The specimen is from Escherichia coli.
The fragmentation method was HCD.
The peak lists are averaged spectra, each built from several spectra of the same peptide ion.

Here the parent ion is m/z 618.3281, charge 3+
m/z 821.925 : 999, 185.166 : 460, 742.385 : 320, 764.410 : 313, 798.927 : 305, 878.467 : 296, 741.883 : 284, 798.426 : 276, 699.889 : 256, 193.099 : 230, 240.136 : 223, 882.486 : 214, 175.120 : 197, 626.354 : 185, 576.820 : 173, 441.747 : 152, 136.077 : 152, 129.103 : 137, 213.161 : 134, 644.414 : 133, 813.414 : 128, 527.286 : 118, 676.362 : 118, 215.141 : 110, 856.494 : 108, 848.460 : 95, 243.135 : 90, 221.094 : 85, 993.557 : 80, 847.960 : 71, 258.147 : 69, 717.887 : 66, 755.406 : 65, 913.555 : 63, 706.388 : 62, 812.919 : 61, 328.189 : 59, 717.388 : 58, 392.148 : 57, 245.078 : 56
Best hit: GTVIMDSRHPDTLLAAR 0.99
Formula: C78H133N25O25S
Bond coverage: 8 of 16
Source protein: Glutamine--fructose-6-phosphate aminotransferase [isomerizing] (glmS, P17169)
Residues: 158-174
Stretches of unproven order: G1-T2, D6-R8, P10-D11, T12-A16
Assigned peaks: y1 = 175.12; b3-H2O = 240.14; b3 = 258.15; y6 = 644.41; y12++ = 676.36; y13++ = 741.88; y13++ M+1 = 742.39; y14++ = 798.43; y14++ M+1 = 798.93; y15++ = 847.96; y15++ M+1 = 848.46; y8 = 856.49; y9 = 993.56